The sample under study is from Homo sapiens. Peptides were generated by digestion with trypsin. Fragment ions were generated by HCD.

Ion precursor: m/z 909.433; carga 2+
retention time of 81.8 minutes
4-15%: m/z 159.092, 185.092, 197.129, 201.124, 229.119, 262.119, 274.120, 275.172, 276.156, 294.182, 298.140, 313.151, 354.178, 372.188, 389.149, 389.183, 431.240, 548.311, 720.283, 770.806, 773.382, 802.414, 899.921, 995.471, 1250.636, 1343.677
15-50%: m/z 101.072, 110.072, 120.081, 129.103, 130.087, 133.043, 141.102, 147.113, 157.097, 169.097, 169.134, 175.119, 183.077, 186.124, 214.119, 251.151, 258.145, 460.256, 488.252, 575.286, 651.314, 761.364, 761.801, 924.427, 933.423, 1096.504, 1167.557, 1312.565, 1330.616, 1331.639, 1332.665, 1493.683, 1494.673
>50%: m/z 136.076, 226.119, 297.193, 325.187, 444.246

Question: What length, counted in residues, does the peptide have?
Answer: Peptide length = 16 residues.

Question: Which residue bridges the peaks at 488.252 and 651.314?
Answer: Spacing 163.062 -> tyrosine (Y), residue mass 163.063.

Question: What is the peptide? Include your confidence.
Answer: PAGVYYATAYWMPAEK
P(correct): 0.99
Also possible: none

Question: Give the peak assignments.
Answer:
147.113	y1
276.156	y2
444.246	y4
575.286	y5
761.364	y6
924.427	y7
995.471	y8
1167.557	y10
1330.616	y11
1493.683	y12
169.097	b2
226.119	b3
325.187	b4
488.252	b5
651.314	b6
129.103	y1-18
130.087	y1-17
258.145	y2-18
141.102	a2
297.193	a4
460.256	a5
157.097	int. GV
298.140	int. PAE
136.076	immonium Y
159.092	immonium W
1494.673	y12 iso1

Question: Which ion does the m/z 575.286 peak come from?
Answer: The signal at m/z 575.286 corresponds to y5, namely the last 5 residues (MPAEK), charge 1+.